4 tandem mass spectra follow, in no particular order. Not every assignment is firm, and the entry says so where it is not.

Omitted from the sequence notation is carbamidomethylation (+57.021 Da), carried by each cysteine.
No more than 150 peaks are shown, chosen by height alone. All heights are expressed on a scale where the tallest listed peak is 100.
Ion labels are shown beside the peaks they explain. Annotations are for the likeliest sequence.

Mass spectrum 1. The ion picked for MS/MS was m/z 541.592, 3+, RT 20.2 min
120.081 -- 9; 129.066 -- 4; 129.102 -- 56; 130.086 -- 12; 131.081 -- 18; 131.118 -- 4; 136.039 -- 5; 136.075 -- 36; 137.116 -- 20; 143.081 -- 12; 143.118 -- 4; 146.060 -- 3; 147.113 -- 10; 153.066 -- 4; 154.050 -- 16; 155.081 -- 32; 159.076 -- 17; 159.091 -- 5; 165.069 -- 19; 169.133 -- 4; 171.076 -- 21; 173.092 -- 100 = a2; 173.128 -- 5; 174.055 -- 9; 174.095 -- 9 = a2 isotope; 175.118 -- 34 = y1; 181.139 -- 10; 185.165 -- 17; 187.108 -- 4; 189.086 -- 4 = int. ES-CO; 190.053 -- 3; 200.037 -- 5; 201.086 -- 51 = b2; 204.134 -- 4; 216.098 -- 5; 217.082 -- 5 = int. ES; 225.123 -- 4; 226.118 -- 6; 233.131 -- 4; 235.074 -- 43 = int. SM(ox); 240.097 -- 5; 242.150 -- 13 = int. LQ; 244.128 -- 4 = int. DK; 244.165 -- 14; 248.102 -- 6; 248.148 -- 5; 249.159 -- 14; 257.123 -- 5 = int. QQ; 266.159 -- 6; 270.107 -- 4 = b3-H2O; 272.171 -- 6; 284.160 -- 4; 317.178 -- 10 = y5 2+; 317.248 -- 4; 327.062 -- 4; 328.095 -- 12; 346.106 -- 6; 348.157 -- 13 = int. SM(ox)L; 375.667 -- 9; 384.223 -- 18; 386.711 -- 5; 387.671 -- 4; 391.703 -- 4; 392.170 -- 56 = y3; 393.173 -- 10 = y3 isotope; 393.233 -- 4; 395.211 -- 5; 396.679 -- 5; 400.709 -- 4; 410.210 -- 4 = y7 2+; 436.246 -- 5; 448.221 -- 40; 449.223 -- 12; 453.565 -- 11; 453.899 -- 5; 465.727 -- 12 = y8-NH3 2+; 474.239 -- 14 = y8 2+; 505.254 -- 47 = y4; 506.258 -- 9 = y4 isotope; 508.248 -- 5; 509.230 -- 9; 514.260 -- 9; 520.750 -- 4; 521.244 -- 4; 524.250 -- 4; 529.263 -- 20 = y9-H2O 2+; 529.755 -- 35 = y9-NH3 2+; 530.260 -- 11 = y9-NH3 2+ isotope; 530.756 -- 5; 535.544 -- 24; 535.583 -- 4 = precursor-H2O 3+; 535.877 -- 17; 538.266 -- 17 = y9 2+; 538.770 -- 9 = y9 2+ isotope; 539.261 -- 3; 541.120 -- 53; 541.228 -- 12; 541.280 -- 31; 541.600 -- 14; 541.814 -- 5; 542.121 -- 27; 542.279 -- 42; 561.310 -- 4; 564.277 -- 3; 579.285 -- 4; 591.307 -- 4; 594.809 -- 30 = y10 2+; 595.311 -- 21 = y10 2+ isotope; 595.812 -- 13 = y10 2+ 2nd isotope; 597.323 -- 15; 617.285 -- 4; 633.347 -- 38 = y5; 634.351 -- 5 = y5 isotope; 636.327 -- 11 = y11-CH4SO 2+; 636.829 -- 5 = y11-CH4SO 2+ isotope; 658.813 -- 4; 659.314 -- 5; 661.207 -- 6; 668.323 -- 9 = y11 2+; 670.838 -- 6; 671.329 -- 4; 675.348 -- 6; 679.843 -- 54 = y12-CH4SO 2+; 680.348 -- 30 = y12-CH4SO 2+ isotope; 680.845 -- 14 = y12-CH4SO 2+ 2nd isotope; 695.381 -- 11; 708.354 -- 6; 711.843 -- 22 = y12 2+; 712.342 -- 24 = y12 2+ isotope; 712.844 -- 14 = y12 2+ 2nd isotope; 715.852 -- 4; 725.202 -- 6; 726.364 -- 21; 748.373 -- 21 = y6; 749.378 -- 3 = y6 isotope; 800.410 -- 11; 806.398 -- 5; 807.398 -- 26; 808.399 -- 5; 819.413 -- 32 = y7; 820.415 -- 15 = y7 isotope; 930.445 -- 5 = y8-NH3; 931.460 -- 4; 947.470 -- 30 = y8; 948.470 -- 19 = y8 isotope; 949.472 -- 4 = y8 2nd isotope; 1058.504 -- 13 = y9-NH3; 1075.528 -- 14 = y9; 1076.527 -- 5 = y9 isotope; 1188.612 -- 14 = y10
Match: AESM(ox)LQQADKLGCR
Posterior probability: 0.99
Bond coverage: 11 of 13 | Protein match: Plastin-3 (PLS3, P13797) | Observed mass: 1621.754 Da | Order taken from the database: A1-E2, G12-C13

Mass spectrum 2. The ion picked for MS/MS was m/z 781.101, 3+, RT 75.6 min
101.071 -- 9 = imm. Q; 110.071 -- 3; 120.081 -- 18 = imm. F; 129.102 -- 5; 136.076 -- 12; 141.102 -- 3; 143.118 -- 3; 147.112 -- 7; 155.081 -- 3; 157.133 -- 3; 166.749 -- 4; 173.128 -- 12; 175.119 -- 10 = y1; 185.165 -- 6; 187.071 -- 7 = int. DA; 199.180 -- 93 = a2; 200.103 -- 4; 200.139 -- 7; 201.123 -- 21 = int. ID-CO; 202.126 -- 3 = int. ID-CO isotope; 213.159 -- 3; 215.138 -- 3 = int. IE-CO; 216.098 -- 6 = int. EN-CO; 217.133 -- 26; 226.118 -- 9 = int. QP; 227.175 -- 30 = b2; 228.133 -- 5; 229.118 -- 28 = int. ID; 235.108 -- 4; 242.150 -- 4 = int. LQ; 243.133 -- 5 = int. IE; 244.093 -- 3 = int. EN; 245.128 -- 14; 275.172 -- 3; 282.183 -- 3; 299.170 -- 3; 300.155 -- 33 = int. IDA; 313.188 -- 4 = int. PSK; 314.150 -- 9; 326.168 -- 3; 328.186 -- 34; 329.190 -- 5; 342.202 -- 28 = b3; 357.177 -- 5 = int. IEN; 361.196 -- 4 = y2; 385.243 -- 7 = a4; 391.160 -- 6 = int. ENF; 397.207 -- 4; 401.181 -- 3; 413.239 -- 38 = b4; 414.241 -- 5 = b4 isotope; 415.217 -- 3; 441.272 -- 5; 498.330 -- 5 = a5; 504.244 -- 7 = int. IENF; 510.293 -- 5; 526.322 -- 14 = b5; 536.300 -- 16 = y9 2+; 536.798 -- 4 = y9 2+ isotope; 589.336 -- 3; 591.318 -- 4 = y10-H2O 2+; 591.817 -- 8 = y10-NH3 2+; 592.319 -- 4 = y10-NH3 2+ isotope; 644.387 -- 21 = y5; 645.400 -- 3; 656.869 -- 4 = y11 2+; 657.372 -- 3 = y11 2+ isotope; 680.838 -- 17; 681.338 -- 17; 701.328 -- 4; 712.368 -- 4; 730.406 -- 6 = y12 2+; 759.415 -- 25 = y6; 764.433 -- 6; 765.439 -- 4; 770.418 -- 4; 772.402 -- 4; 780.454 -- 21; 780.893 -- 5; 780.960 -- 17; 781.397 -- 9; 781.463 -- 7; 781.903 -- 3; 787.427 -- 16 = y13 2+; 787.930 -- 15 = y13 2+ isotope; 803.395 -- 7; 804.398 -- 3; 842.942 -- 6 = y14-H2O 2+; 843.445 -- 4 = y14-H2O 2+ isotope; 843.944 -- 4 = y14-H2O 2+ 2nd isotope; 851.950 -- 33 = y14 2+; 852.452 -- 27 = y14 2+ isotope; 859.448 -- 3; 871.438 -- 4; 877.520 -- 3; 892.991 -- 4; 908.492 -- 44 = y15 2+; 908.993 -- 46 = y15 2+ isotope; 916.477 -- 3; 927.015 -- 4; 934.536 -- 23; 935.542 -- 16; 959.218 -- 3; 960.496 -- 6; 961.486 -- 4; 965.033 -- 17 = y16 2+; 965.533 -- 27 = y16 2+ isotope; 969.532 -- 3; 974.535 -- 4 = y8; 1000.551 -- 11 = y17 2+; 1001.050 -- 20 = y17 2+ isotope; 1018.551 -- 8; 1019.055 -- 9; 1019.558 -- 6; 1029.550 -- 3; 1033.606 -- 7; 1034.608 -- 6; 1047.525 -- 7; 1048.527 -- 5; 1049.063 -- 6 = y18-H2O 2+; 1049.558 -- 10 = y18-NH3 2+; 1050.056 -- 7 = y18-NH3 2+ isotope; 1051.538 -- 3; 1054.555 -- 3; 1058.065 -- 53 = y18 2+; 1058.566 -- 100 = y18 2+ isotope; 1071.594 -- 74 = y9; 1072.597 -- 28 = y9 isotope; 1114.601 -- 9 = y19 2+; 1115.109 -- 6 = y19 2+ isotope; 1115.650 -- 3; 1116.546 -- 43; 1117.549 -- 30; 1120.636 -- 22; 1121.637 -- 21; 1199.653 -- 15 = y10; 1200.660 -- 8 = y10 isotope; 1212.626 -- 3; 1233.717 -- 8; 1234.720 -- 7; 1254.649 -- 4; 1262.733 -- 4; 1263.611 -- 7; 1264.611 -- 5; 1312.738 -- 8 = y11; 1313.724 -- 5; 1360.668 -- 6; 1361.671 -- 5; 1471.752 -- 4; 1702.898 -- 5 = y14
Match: LIDALIENFLQPSKN(deam)GLIWR
Posterior probability: 0.99
Bond coverage: 16 of 19 | Protein match: Glucose 1,6-bisphosphate synthase (PGM2L1, Q6PCE3) | Observed mass: 2340.281 Da | Order taken from the database: S13-K14, G16-I18

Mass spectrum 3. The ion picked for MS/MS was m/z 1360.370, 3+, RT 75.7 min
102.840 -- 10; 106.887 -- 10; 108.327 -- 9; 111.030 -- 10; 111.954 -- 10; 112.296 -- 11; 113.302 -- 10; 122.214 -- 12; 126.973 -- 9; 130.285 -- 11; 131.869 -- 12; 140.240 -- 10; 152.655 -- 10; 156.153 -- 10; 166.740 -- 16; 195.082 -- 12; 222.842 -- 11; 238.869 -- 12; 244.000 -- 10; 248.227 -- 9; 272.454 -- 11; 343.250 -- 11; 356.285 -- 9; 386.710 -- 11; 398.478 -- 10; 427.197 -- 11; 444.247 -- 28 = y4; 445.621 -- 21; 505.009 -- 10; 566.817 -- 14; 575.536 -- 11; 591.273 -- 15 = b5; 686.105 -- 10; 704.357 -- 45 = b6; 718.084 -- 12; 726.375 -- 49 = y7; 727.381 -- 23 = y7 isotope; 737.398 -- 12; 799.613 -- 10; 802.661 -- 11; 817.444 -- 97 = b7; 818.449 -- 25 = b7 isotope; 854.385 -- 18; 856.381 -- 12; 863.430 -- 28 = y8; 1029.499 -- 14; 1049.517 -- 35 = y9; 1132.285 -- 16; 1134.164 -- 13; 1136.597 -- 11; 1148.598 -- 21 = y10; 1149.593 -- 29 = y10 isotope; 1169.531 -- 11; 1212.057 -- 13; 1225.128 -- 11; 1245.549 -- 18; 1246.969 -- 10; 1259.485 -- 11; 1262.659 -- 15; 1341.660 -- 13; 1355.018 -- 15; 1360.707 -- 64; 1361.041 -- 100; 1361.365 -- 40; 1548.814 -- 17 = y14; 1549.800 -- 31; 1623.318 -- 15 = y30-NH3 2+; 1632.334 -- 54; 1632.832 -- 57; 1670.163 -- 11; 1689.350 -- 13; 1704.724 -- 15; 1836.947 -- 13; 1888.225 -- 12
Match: DKAEFILPN(deam)GQEVDLPISYLTSVSSLIVWHPANPAEK
Posterior probability: 0.75
Competing matches: DKAEFILPNGQ(deam)EVDLPISYLTSVSSLIVWHPANPAEK (0.15)
Protein match: Microtubule-associated protein 1B (MAP1B, P46821) | Observed mass: 4078.088 Da

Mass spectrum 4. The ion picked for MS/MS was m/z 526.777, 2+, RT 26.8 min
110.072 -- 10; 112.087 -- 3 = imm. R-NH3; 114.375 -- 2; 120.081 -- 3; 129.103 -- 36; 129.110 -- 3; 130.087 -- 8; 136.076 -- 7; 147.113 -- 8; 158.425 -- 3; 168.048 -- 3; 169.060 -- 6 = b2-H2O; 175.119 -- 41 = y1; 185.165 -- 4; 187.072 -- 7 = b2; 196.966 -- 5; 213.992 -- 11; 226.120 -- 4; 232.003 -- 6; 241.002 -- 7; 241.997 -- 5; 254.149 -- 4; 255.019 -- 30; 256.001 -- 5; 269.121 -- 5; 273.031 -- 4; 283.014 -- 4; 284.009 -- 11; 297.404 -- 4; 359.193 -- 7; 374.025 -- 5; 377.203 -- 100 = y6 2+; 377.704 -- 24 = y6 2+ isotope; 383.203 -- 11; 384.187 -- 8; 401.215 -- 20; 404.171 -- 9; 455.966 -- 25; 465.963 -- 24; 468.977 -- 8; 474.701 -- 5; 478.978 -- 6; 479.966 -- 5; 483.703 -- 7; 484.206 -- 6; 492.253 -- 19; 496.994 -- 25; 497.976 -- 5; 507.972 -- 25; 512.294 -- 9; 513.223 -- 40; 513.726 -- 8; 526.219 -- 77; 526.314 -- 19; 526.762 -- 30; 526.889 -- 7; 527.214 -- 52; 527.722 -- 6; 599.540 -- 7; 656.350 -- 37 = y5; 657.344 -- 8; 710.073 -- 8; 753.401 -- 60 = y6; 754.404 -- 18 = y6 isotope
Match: EGIPPQQQR
Posterior probability: 0.20
Competing matches: (ac)-KEPGDTVHK (0.10)
Observed mass: 1051.539 Da

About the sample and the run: Organism: Homo sapiens. For digestion, trypsin was used. The technique used to fragment the peptides was HCD.